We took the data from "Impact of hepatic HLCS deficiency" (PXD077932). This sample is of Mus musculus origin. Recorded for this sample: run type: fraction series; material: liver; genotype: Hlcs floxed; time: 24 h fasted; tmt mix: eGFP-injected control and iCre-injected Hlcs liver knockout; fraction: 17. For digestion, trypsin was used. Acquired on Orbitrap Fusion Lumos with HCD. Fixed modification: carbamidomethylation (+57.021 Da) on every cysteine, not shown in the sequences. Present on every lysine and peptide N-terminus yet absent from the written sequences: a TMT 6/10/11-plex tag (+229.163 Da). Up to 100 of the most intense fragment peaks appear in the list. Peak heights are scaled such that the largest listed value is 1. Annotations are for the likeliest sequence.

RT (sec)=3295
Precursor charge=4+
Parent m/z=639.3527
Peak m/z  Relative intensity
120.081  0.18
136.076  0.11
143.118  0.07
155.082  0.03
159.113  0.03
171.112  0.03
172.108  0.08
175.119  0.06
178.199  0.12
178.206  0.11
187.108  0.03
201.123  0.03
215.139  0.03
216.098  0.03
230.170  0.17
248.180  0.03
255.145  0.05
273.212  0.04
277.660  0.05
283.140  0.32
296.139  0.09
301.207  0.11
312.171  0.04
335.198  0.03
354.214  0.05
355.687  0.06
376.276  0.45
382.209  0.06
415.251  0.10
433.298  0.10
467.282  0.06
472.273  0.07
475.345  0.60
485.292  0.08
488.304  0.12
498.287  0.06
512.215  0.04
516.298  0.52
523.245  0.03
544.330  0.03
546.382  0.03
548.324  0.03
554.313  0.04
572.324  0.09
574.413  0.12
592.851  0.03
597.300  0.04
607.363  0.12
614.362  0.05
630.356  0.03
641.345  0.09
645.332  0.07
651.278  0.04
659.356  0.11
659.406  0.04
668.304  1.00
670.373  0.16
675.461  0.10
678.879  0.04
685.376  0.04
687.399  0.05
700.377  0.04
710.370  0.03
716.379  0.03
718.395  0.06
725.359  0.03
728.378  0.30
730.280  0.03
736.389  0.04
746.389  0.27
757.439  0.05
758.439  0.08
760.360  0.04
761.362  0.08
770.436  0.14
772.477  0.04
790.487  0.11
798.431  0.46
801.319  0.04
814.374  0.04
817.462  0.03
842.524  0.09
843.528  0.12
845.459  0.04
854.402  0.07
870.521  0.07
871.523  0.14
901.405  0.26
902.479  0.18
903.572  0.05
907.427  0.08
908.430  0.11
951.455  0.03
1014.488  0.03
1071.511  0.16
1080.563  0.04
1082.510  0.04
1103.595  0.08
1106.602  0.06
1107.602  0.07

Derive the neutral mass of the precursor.
Mass (neutral) 2553.382 Da, computed as (m/z − 1.00728) × 4.

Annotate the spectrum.
mz,ion
475.35,y2
516.30,b4
798.43,b7
376.28,y1
283.14,internal PGQ
230.17,whole tag
670.37,b6
770.44,a7
574.41,y3
488.30,a4
790.49,y5
675.46,y4
415.25,b3
572.32,y8-NH3++
382.21,internal PGQV
498.29,b4-H2O
903.57,y6
1080.56,b10
597.30,internal PGQVSQ
772.48,y5-H2O

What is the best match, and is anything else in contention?
GAGTPGQPGQVSQQELDTVVK
ID confidence: 99%
Other possibilities: none in contention

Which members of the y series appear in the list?
y1, y2, y3, y4, y5 and y6.